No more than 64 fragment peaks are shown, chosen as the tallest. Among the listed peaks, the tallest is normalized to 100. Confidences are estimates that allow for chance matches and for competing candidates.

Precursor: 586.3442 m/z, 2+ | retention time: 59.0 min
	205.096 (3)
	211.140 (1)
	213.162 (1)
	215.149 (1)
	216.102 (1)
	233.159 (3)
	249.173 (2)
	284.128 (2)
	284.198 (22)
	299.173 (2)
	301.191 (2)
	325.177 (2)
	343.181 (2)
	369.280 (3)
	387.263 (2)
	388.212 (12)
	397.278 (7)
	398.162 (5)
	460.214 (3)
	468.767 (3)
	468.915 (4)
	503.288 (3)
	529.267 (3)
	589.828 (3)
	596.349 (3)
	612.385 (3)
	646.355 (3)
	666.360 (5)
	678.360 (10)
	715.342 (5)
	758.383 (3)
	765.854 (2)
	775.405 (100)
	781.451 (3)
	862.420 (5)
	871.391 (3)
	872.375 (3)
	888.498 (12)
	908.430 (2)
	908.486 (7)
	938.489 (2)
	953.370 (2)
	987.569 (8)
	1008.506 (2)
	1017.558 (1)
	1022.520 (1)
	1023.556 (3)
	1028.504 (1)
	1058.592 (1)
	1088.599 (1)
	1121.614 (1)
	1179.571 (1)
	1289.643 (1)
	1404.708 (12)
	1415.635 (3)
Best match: LAVIPPAFSTR (very high)
Modifications: none | Chemical formula: C55H90N14O14 | Calculated monoisotopic mass: 1170.6761 Da | Mass error: -1.9 ppm | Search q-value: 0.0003 | Residues the ladder does not order: P6-R11
Annotation:
mz,ion
775.405,y7
284.198,b3
388.212,y7++
888.498,y8
678.360,y6
987.569,y9
397.278,b4
758.383,y7-NH3
1058.592,y10
213.162,internal VI

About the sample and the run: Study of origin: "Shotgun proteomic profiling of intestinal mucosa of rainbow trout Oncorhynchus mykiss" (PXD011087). The sample was prepared from Oncorhynchus mykiss. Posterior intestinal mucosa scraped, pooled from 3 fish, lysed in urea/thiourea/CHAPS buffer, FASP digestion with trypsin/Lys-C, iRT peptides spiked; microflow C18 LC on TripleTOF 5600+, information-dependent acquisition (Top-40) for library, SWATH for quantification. Conditions of this sample: material: posterior intestinal mucosa; treatment: Yersinia ruckeri biotype 2 (A7959-11) bath exposure; time: 3 days post exposure; extract: FASP tryptic digest. The protease here was trypsin. Recorded on TripleTOF 5600.